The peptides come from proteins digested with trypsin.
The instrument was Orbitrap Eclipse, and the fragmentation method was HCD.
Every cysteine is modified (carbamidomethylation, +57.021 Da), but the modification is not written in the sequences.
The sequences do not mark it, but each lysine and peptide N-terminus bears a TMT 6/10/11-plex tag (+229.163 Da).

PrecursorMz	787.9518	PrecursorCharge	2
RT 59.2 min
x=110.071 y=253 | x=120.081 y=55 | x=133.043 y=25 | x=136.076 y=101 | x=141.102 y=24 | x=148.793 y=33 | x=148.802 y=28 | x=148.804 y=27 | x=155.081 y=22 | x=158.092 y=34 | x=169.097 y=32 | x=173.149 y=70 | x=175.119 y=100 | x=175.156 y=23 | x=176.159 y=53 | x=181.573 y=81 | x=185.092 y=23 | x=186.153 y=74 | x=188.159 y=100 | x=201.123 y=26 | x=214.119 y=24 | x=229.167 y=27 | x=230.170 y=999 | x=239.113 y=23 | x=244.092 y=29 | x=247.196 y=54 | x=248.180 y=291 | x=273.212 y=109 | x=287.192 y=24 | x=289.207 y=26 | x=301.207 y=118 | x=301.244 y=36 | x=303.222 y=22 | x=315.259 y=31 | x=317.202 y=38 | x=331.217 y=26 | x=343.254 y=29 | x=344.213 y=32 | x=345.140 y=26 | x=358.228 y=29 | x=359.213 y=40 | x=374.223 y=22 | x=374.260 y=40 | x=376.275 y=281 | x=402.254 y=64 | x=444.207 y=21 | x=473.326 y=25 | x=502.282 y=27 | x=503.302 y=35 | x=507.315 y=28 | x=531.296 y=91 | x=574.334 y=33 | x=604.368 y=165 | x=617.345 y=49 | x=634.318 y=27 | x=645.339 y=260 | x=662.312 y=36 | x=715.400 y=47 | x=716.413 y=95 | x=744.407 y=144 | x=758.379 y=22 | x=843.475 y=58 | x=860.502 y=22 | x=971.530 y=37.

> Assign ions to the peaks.
376.28: y1 +K
507.32: y2 +M
604.37: y3 +P
301.21: b1 +A
402.25: b2 +T
531.30: b3 +E
645.34: b4 +N
744.41: b5 +V
843.48: b6 +V
971.53: b7 +Q
715.40: y4-17
273.21: a1
374.26: a2
503.30: a3
617.35: a4
716.41: a5
345.14: int. TEN
444.21: int. TENV
230.17: intact tag

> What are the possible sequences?
ATENVVQPMK
ID confidence: firm

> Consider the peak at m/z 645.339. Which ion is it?
That peak, m/z 645.339, is b4: the first 4 residues (ATEN), charge 1+.